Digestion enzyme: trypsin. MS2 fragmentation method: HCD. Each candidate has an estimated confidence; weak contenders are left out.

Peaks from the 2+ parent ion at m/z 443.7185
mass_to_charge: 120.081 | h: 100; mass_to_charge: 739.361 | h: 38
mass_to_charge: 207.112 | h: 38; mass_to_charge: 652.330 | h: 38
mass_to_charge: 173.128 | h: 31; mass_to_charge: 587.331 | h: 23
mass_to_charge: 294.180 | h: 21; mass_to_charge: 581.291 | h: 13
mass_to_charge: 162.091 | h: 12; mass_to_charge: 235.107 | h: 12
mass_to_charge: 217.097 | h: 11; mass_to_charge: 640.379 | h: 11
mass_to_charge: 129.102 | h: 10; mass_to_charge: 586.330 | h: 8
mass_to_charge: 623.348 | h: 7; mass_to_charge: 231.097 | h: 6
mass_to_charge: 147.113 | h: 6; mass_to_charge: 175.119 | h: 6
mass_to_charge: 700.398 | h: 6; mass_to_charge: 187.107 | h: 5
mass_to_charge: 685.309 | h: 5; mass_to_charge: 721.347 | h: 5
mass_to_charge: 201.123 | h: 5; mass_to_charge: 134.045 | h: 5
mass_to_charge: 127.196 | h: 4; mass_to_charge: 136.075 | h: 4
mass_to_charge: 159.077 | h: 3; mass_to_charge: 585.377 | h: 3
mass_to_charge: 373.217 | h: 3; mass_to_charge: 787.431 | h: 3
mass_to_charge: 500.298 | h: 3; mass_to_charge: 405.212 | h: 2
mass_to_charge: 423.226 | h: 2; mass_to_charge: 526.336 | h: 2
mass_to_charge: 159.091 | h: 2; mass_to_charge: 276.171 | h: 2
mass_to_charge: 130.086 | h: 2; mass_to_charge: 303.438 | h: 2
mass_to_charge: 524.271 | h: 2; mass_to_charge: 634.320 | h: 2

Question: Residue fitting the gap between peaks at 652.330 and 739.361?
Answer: The gap comes to 87.031. The residue that fits is serine (S), residue mass 87.032.

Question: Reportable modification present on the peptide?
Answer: No, none to report.

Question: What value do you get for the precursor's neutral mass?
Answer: Evaluating 2 × (m/z − 1.00728) gives 885.422 Da.

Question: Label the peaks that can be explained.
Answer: 120.081: imm F; 129.102: y1-H2O; 130.086: y1-NH3; 147.113: y1; 159.077: internal SA; 207.112: a2; 217.097: b2-H2O; 231.097: internal TE; 235.107: b2; 276.171: y2-H2O; 294.180: y2; 405.212: y3-H2O; 423.226: y3; 524.271: y4; 581.291: y5; 634.320: y6-H2O; 652.330: y6; 721.347: y7-H2O; 739.361: y7

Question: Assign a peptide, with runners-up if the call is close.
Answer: FSAGTEFK (firm)

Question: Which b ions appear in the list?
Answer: b2.

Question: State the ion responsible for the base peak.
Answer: Peak at m/z 120.081, assigned imm F: the immonium ion of phenylalanine.

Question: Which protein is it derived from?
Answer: Plastin-3 (PLS3, A0A2B4SPX6), residues 886 to 893.